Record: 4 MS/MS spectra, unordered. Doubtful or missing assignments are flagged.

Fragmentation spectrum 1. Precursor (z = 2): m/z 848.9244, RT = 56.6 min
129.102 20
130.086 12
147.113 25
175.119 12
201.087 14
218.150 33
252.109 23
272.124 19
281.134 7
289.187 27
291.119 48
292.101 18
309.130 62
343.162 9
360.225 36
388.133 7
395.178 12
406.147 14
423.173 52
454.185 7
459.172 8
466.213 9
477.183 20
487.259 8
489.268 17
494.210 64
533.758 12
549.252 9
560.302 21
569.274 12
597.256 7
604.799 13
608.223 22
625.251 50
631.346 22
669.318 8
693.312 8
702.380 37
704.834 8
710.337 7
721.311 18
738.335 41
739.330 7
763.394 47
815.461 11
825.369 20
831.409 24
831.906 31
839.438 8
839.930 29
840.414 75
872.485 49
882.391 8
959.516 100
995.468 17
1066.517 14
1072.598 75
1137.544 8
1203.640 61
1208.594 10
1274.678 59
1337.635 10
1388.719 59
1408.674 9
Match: GNHNAMLSGIAAAEAAAK (prob. 99%)
Peak labels:
959.516 y11
840.414 parent-NH3^2
1072.598 y12
494.210 b5
309.130 b3
1203.640 y13
1274.678 y14
1388.719 y15
423.173 b4
625.251 b6
872.485 y10
291.119 b3-H2O
763.394 y16^2
738.335 b7
702.380 y8
360.225 y4
218.150 y2
839.930 parent-H2O^2
289.187 y3
147.113 y1
252.109 internal-NH
631.346 y7
608.223 b6-NH3
560.302 y6
129.102 y1-H2O
477.183 b5-NH3
825.369 b8
272.124 internal-AAE
292.101 b3-NH3
721.311 b7-NH3
489.268 y5
995.468 b10
1066.517 b11
201.087 internal-AE
406.147 b4-NH3
604.799 b13^2
130.086 y1-NH3
395.178 a4
533.758 b11^2
569.274 b12^2
815.461 y9
1208.594 b13
1337.635 b14
466.213 a5
1408.674 b15
343.162 internal-AAAE
669.318 b14^2
704.834 b15^2
1137.544 b12
882.391 b9
281.134 a3
597.256 a6
710.337 a7
454.185 internal-HNAM

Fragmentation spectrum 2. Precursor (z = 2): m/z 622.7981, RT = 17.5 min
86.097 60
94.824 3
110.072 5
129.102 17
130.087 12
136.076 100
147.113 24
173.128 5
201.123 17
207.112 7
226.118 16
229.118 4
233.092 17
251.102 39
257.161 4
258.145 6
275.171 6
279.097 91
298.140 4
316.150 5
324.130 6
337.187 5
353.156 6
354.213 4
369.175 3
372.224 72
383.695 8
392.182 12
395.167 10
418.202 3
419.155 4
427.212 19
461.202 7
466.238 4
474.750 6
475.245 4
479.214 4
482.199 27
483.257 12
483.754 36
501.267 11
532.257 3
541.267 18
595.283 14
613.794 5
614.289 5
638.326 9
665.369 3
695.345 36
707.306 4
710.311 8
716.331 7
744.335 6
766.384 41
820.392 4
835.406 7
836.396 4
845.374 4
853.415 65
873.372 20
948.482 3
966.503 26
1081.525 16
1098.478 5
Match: YDLSAGHEPQK (prob. 99%)
Peak labels:
136.076 immonium Y
279.097 b2
372.224 y3
853.415 y8
86.097 immonium L/I
766.384 y7
251.102 a2
483.754 y9^2
695.345 y6
966.503 y9
147.113 y1
873.372 b8
427.212 y8^2
541.267 y10^2
201.123 internal-LS
129.102 y1-H2O
1081.525 y10
226.118 internal-PQ
392.182 b3
130.087 y1-NH3
483.257 y4-H2O
501.267 y4
395.167 internal-AGHE
638.326 y5
383.695 y7^2
716.331 a7
835.406 y8-H2O
461.202 b4-H2O
324.130 internal-GHE
474.750 y9-H2O^2
275.171 y2
353.156 internal-SAGH
744.335 b7
258.145 y2-NH3
1098.478 b10
614.289 parent-NH3^2
613.794 parent-H2O^2
110.072 immonium H
316.150 internal-DLS
173.128 internal-LS-CO
845.374 a8
298.140 internal-DLS-H2O
479.214 b4
229.118 internal-DL
836.396 y8-NH3
354.213 y3-H2O
475.245 y9-NH3^2
257.161 y2-H2O
532.257 y10-H2O^2
418.202 y8-H2O^2
948.482 y9-H2O

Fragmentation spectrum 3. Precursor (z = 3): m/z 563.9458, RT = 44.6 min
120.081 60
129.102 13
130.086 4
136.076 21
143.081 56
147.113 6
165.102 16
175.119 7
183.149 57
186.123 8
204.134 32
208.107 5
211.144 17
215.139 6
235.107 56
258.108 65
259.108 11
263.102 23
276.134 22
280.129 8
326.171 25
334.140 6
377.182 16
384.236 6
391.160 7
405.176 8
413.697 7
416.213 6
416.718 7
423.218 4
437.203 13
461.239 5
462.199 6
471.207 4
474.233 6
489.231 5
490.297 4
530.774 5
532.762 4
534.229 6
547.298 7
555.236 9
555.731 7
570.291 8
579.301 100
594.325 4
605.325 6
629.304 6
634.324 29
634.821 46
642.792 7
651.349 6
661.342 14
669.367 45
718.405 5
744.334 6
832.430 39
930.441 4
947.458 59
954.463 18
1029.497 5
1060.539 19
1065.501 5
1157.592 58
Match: AADFQPIDYPRPDGK (prob. 99%)
Peak labels:
579.301 y10^2
258.108 b3
120.081 immonium F
947.458 y8
1157.592 y10
183.149 internal-PI-CO
143.081 b2
235.107 internal-DF-CO
634.821 y11-NH3^2
669.367 y6
832.430 y7
204.134 y2
634.324 y11-H2O^2
326.171 internal-PID
263.102 internal-DF
276.134 internal-FQ
136.076 immonium Y
1060.539 y9
211.144 internal-PI
377.182 a4
129.102 y1-H2O
570.291 y10-H2O^2
186.123 y2-H2O
405.176 b4
391.160 internal-DFQ
416.718 y7^2
147.113 y1
474.233 y8^2
416.213 y4
334.140 internal-ADF
629.304 b11-NH3^2
462.199 internal-ADFQ
489.231 internal-PIDY
530.774 y9^2
130.086 y1-NH3

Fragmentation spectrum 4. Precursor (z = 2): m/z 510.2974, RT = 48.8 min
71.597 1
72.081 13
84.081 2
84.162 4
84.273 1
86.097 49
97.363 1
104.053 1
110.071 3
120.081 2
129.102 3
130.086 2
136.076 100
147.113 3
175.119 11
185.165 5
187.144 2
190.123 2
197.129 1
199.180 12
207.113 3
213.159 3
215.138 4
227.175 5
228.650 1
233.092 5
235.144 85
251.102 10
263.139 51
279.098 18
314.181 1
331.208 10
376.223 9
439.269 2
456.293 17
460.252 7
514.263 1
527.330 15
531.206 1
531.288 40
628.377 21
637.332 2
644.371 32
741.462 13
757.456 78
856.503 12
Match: YVLIAEGVR (prob. 70%); alternatively YVLLAEGVR (prob. 30%)
Peak labels, assuming the first:
136.076 immonium Y
235.144 a2
757.456 y7
263.139 b2
86.097 immonium L/I
531.288 y5
644.371 y6
72.081 immonium V
199.180 internal-LI-CO
175.119 y1
331.208 y3
376.223 b3
460.252 y4
227.175 internal-LI
185.165 internal-VL-CO
213.159 internal-VL
314.181 y3-NH3
514.263 y5-NH3

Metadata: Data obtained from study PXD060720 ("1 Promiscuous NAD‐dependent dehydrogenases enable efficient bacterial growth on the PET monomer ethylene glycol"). Sample: Paracoccus denitrificans SD1. The sample: material: cells. Digestion enzyme: trypsin. Mass spectrometer: Orbitrap Exploris 480. Fragmentation method: HCD.